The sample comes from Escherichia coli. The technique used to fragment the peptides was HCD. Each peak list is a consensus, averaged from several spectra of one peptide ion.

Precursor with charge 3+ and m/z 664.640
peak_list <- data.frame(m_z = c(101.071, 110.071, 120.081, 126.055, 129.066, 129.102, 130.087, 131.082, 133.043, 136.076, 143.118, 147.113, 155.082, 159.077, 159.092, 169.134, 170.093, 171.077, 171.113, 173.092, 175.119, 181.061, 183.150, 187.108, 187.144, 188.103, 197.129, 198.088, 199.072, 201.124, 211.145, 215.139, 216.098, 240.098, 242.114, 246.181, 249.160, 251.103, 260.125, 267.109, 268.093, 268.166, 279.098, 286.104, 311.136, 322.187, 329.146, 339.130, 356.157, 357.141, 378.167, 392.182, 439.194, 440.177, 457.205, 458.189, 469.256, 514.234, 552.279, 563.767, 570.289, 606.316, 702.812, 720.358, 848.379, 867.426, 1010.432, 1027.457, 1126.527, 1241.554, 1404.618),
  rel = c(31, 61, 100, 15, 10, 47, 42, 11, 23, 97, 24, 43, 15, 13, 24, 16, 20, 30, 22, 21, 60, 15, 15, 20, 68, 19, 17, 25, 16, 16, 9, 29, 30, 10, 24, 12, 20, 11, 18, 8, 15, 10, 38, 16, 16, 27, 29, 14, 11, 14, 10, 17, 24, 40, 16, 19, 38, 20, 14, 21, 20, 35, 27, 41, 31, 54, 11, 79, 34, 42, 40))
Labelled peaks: y1 175.119, y2 322.187, y3 469.256, y4 606.316, y5 720.358, y6 867.426, y7 1027.457, y7^2 514.234, y8 1126.527, y8^2 563.767, y9 1241.554, y10 1404.618, y10^2 702.812, b2 216.098, y7-NH3 1010.432, b2-H2O 198.088, b2-NH3 199.072, b3-NH3 286.104, b4-H2O 356.157, b4-NH3 357.141, b5-H2O 457.205, b5-NH3 458.189, b6-H2O 570.289, b8-H2O 848.379, a1 101.071, a2 188.103, SA-CO internal 131.082, AT-H2O internal 155.082, SA internal 159.077, AT internal 173.092, TI-CO internal 187.144, TI-H2O internal 197.129, TI internal 215.139, SAT-H2O internal 242.114, YD-CO internal 251.103, SAT internal 260.125, YD internal 279.098, YDV internal 378.167, IYD internal 392.182, H immonium 110.071, F immonium 120.081, C(cam) immonium 133.043, Y immonium 136.076
Best hit: QSSATIYDVC[Carbamidomethyl]FNHFFR
Posterior probability: 99%
Competing matches: none found
Elemental formula: C90H126N24O26S
Monoisotopic mass: 1990.8996 Da
Explained intensity: 70%
Cleavages seen: 11 of 15
From protein: Pyruvate dehydrogenase E1 component (aceE, P0AFG8)
Order not fixed by the main ion series: Q1-S2, S3-I6